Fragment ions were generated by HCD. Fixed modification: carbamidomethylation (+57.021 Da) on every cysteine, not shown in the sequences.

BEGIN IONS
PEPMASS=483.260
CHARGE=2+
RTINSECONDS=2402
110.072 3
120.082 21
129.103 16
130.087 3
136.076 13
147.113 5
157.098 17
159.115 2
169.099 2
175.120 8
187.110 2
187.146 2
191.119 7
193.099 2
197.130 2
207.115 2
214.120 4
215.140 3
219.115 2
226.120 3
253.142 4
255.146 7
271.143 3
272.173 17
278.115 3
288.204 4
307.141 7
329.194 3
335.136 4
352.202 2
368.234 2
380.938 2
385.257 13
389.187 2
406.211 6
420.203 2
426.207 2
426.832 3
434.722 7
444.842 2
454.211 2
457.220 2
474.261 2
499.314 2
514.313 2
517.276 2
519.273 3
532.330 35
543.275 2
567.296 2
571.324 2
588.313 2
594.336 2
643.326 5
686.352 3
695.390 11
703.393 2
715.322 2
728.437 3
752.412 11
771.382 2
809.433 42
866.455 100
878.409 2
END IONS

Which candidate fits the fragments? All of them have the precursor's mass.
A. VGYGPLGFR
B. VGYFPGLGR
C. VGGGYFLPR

C: VGGGYFLPR. For the b and y ions, the match counts are 4 for A, 4 for B and 11 for C.

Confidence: highly likely
Identified fragments: 120.082 imm F | 129.103 a_2 | 136.076 imm Y | 157.098 b_2 | 175.120 y_1 | 214.120 b_3 | 255.146 y_2-NH3 | 271.143 b_4 | 272.173 y_2 | 278.115 internal GGY | 335.136 internal GGGY | 368.234 y_3-NH3 | 385.257 y_3 | 474.261 prec-H2O++ | 514.313 y_4-H2O | 532.330 y_4 | 695.390 y_5 | 752.412 y_6 | 809.433 y_7 | 866.455 y_8